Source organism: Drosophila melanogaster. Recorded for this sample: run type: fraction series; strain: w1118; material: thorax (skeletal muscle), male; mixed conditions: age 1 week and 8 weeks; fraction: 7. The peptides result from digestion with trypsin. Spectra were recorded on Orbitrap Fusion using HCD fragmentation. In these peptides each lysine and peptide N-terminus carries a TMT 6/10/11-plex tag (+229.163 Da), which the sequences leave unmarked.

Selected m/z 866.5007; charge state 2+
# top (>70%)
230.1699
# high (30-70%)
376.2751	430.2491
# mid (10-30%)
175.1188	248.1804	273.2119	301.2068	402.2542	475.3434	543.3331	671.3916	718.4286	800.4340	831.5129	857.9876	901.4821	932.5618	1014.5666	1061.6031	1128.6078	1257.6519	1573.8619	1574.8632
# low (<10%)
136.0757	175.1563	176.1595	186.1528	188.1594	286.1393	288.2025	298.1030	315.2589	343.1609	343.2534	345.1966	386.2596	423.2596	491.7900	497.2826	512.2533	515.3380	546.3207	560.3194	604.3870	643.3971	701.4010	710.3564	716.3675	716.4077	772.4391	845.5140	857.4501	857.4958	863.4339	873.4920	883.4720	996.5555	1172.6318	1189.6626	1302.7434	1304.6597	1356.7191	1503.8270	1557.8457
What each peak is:
- y1+ +K, 376.28
- y2+ +V, 475.34
- y3+ +E, 604.39
- y4+ +N, 718.43
- y5+ +I, 831.51
- y6+ +T, 932.56
- y7+ +E, 1061.60
- y8+ +Q, 1189.66
- y9+ +L, 1302.74
- b1+ +A, 301.21
- b2+ +E, 430.25
- b3+ +L, 543.33
- b4+ +Q, 671.39
- b5+ +E, 800.43
- b6+ +T, 901.48
- b7+ +I, 1014.57
- b8+ +N, 1128.61
- b9+ +E, 1257.65
- b10+ +V, 1356.72
- y4-NH3+, 701.40
- y8-NH3+, 1172.63
- b6-H2O+, 883.47
- b7-H2O+, 996.56
- a1+, 273.21
- a2+, 402.25
- a3+, 515.34
- a4+, 643.40
- a5+, 772.44
- a6+, 873.49
- precursor-H2O++, 857.50
- precursor-NH3++, 857.99
- internal NEV, 343.16
- cleaved tag, 230.17
Sequences that fit:
#1 AELQETINEVK, probability 99%
Mods: only the fixed ones
Theoretical neutral mass: 1730.9820 Da
Mass error: +2.8 ppm
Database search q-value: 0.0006
Stretches of unproven order: none